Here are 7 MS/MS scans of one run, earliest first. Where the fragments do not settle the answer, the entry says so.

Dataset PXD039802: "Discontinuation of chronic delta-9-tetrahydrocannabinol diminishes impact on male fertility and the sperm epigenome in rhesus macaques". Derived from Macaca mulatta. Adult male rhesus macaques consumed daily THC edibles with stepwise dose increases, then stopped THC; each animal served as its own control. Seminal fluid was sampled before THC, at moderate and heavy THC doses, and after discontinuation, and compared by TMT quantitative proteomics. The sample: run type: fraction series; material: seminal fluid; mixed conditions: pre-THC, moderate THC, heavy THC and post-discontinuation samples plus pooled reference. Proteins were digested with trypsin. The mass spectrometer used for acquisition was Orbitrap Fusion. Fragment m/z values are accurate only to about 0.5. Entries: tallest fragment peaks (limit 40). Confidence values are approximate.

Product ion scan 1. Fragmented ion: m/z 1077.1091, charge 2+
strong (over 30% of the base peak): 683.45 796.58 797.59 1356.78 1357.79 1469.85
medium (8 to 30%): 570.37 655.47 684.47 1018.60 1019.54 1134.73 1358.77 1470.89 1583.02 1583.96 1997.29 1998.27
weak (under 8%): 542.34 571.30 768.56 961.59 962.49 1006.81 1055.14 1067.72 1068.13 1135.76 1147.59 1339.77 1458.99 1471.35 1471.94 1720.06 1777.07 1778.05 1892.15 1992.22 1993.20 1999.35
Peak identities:
- 542.34: a3
- 570.37: b3
- 571.30: b3 iso1
- 655.47: a4
- 683.45: b4
- 684.47: b4 iso1
- 768.56: a5
- 796.58: b5
- 797.59: b5 iso1
- 961.59: y9
- 962.49: y9 iso1
- 1006.81: b7
- 1018.60: y10
- 1019.54: y10 iso1
- 1067.72: precursor-H2O++
- 1134.73: b8
- 1135.76: b8 iso1
- 1339.77: y13-NH3
- 1356.78: y13
- 1357.79: y13 iso1
- 1458.99: b12
- 1469.85: y14
- 1470.89: y14 iso1
- 1583.02: y15
- 1720.06: y16
- 1777.07: y17
Top candidate: (+304.21)-AGHIIPLQGPGLTTTESR picked at isotope +1 (very strong, 99%)
Modifications: a TMTpro tag on the N-terminus
Calculated monoisotopic mass: 2151.1973 Da
Explained intensity: 84%

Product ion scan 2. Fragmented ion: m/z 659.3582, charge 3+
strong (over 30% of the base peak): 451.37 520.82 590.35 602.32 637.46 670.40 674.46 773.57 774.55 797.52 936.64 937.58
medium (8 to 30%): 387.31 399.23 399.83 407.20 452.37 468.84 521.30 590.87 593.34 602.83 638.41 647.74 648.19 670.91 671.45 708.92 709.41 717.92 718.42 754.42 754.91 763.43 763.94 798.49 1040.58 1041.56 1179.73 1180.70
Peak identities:
- 387.31: b5++
- 399.23: y3++
- 451.37: y1
- 452.37: y1 iso1
- 468.84: b6++
- 520.82: y5++
- 590.35: b8++
- 602.32: y6++
- 637.46: y2
- 638.41: y2 iso1
- 670.40: b9++
- 674.46: b4
- 754.42: b10-H2O++
- 763.43: b10++
- 773.57: b5
- 774.55: b5 iso1
- 797.52: y3
- 798.49: y3 iso1
- 936.64: b6
- 937.58: b6 iso1
- 1040.58: y5
- 1041.56: y5 iso1
- 1179.73: b8
- 1180.70: b8 iso1
Top candidate: (+304.21)-AGLQVYN(+0.98)QC(+57.02)WK(+304.21) (weak, 60%) or (+304.21)-AGLQVYNQ(+0.98)C(+57.02)WK(+304.21) (very weak, 35%)
The site of the modification is ambiguous.

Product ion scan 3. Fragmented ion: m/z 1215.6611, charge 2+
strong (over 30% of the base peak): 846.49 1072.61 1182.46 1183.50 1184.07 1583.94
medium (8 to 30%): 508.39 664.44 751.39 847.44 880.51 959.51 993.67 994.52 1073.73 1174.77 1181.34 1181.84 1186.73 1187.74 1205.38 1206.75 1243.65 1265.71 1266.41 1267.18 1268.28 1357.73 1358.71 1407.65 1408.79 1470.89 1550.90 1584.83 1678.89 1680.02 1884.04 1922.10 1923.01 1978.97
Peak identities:
- 508.39: y2
- 751.39: y4
- 846.49: b5
- 847.44: b5 iso1
- 880.51: y5
- 959.51: b6
- 993.67: y6
- 994.52: y6 iso1
- 1072.61: b7
- 1073.73: b7 iso1
- 1206.75: precursor-H2O++
- 1243.65: y8
- 1358.71: y9
- 1550.90: b11
- 1584.83: y11
- 1923.01: b14
Top candidate: (+304.21)-QLGQDLLN(+0.98)SYIENEGK(+304.21) (weak, 60%) or (+304.21)-QLGQDLLNSYIENEGK(+304.21) picked at isotope +1 (very weak, 30%) or (+304.21)-Q(+0.98)LGQDLLNSYIENEGK(+304.21) (very weak, 5%)

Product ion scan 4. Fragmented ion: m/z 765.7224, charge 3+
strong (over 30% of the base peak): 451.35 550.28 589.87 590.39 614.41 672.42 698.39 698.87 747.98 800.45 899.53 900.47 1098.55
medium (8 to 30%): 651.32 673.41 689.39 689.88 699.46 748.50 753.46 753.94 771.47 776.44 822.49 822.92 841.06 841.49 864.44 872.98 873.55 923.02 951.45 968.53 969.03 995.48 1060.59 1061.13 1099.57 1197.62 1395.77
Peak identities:
- 550.28: y4
- 589.87: b8-H2O++
- 651.32: y5
- 672.42: b3 or b9++
- 689.39: y12-H2O++
- 698.39: y12++
- 753.46: b4-H2O or y13-H2O++
- 771.47: b4
- 822.92: b12++
- 864.44: y7
- 872.98: b13++
- 899.53: b5
- 900.47: b5 iso1
- 951.45: y8
- 995.48: b15++
- 1060.59: b16++
- 1098.55: y9
- 1099.57: y9 iso1
- 1197.62: y10
- 1395.77: y12
Top candidate: (+304.21)-GYFVQPTVFSNVTDEMR picked at isotope +1 (very strong, 98%)
Modifications: a TMTpro tag on the N-terminus
Calculated monoisotopic mass: 2293.1374 Da
Explained intensity: 55%

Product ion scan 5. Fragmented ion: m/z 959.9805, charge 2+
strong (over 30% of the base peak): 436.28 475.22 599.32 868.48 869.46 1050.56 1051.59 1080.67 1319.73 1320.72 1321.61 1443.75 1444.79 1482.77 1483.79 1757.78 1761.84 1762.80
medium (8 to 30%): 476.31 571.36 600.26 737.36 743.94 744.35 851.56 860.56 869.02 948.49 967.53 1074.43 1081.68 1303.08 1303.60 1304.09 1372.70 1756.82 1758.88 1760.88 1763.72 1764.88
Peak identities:
- 436.28: b1
- 475.22: y3
- 571.36: a2
- 599.32: b2
- 600.26: b2 iso1
- 737.36: y5
- 868.48: b5
- 967.53: b6
- 1050.56: y8
- 1051.59: y8 iso1
- 1080.67: b7
- 1081.68: b7 iso1
- 1319.73: y11
- 1320.72: y11 iso1
- 1443.75: b10
- 1444.79: b10 iso1
- 1482.77: y12
Top candidate: (+304.21)-MYPGDVITFDNWR picked at isotope +1 (very strong, 99%)
Modifications: a TMTpro tag on the N-terminus
Calculated monoisotopic mass: 1916.9416 Da
Explained intensity: 62%

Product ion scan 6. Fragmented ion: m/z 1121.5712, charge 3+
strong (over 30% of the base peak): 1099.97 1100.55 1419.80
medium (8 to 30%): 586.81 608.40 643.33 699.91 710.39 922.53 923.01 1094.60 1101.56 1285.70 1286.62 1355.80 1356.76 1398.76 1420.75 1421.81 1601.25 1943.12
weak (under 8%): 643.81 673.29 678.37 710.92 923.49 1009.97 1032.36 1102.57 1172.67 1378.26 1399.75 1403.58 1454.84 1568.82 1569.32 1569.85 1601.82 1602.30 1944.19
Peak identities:
- 586.81: b8++
- 608.40: b3
- 643.33: b9++
- 678.37: b4-NH3
- 699.91: b10++
- 710.39: y8++
- 922.53: b14++
- 1172.67: b8
- 1285.70: b9
- 1286.62: b9 iso1
- 1398.76: b10
- 1399.75: b10 iso1
- 1419.80: y8
- 1420.75: y8 iso1
- 1943.12: b15
- 1944.19: b15 iso1
Top candidate: (+304.21)-TSDSQYDALIMSNLVPM(+15.99)YEEFRK(+304.21) picked at isotope +1 (weak, 60%) or (+304.21)-TSDSQYDALIMSN(+0.98)LVPM(+15.99)YEEFRK(+304.21) (very weak, 30%)
The 1 Da shift has two readings: isotope or deamidation.

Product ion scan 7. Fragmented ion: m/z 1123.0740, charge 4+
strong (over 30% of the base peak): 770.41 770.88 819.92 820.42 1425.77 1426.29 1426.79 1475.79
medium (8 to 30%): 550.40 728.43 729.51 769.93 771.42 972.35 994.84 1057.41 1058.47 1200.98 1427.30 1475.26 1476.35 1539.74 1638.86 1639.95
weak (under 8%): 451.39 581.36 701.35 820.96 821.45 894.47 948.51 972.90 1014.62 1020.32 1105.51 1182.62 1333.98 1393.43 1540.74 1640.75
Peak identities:
- 451.39: y1
- 550.40: y2
- 581.36: b2
- 728.43: b3
- 729.51: b3 iso1
- 770.41: b11++
- 819.92: b12++
- 1182.62: b7
- 1333.98: y21++
- 1425.77: y23++
- 1475.26: y24++
- 1539.74: b11
- 1540.74: b11 iso1
- 1638.86: b12
- 1639.95: b12 iso1
Top candidate: (+304.21)-EFFPLDESGNVVPSDTNILDTWAAMEELVDEGLVK(+304.21) picked at isotope +1 (weak, 50%) or (+304.21)-EFFPLDESGNVVPSDTN(+0.98)ILDTWAAMEELVDEGLVK(+304.21) (very weak, 5%)
The 1 Da shift has two readings: isotope or deamidation.